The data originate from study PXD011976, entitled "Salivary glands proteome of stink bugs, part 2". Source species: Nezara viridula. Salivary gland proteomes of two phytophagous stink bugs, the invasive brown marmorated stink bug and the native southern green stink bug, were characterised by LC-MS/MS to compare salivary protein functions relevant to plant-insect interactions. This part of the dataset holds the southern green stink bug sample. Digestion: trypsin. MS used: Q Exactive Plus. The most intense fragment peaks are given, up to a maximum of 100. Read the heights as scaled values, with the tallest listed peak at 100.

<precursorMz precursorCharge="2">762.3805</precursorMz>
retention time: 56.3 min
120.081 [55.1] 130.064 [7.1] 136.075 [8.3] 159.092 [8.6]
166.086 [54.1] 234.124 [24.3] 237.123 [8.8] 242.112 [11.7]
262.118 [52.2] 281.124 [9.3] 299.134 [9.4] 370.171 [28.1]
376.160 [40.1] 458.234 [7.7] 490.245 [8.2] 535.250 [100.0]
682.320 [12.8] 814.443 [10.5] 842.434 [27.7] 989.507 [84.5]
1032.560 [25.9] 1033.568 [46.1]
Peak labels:
120.08: F immonium
159.09: W immonium
166.09: y1
237.12: y2
242.11: int PGS
299.13: int PGSG
370.17: int PGSGA
535.25: y6
682.32: y7
814.44: a7
842.43: b7
989.51: b8
Best hit: KLDLEGWFPGSGAF (prob. 90%)
Elemental formula: C73H102N16O20 | Theoretical neutral mass: 1522.7456 Da | Precursor mass error: +0.5 ppm | Intensity explained: 64% | Bonds covered: 4 of 13 | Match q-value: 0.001 | Taxon: Nezara viridula | Measured neutral mass: 1522.746 Da | Stretches of unproven order: K1-W7, P9-G12